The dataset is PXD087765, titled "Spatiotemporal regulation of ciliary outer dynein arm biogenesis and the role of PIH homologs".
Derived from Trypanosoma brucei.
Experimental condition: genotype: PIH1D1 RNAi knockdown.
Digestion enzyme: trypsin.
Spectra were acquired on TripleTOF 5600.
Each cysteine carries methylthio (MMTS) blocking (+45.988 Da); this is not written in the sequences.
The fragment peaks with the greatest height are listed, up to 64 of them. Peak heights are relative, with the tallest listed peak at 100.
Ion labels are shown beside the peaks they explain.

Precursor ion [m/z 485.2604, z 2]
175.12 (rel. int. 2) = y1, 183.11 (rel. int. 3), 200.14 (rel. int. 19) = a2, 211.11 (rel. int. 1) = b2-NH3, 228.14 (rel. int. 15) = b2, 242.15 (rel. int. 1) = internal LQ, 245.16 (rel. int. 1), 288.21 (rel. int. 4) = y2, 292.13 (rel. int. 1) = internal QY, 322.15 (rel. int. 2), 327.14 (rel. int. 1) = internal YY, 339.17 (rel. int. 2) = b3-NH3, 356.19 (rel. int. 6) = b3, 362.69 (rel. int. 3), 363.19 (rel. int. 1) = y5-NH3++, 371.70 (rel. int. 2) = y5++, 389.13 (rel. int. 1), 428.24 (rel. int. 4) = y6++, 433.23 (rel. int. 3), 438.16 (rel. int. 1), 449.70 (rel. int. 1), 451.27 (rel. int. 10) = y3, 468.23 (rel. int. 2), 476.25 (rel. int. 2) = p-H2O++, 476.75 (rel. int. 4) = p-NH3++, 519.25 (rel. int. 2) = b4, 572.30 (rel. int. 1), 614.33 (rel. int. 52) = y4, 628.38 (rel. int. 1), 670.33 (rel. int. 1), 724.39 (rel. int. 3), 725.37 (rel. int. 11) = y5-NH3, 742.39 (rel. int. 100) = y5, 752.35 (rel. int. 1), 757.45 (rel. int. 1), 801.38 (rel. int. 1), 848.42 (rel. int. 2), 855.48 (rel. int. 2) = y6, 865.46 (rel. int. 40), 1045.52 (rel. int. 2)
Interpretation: NLQYYLR (0.99)
Precursor error: -1.8 ppm
Protein match: Cdc23 domain-containing protein (TB927.1.3910, Q4GYI6)
Protein's organism: Trypanosoma brucei